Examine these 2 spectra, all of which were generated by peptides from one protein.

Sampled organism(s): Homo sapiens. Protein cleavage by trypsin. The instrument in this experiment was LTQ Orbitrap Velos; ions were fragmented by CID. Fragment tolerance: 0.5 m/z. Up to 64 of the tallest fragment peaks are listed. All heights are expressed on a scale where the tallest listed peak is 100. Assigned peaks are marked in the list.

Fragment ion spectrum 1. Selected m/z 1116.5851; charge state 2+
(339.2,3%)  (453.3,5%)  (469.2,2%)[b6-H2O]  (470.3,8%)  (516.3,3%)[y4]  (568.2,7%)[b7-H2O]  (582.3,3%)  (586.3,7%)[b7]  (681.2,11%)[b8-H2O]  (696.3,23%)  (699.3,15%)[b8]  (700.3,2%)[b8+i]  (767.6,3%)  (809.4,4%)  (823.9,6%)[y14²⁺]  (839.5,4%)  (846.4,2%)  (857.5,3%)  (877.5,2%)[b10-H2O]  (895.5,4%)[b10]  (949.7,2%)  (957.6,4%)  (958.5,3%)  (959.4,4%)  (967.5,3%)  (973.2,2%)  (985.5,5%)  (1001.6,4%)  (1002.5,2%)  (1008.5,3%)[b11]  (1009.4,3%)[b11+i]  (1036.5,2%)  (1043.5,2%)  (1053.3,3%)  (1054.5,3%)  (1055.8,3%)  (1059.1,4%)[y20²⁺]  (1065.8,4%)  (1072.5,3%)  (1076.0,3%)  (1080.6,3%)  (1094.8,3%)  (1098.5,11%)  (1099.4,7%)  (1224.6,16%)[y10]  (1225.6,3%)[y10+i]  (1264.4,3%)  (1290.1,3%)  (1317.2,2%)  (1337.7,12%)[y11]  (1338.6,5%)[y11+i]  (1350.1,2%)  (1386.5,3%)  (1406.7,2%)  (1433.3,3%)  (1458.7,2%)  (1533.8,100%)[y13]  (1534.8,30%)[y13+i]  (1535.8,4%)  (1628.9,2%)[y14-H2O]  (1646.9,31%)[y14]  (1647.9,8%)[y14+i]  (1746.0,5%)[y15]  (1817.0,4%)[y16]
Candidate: DGGSVAVLPVIDSTNQYLLDR
Assignment confidence: 0.99

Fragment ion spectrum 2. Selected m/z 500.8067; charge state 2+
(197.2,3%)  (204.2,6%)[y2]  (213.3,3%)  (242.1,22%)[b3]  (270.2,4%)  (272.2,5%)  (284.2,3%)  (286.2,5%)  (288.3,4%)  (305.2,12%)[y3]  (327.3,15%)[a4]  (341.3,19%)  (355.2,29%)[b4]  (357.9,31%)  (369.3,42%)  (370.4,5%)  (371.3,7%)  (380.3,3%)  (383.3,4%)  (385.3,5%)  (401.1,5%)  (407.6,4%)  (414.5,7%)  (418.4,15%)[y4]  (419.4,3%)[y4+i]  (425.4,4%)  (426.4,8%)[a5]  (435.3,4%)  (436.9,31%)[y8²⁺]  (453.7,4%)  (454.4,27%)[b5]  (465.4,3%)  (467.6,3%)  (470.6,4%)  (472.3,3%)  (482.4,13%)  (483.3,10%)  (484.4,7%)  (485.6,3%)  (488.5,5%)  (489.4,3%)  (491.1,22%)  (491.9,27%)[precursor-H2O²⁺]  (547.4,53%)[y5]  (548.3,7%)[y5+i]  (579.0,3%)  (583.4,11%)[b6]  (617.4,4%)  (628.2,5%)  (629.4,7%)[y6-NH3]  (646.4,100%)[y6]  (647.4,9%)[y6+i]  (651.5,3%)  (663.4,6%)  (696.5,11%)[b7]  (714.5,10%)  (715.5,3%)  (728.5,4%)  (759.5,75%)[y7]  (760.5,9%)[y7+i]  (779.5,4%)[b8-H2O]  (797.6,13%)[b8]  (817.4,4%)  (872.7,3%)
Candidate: AGILVELTGK
Assignment confidence: 0.99

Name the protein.
Bifunctional ligase/repressor BirA (birA, P06709, Escherichia coli).

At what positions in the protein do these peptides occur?
DGGSVAVLPVIDSTNQYLLDR (77-97), AGILVELTGK (185-194).

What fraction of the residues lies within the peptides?
The sequence coverage is 31 of 321 residues, equal to 10%.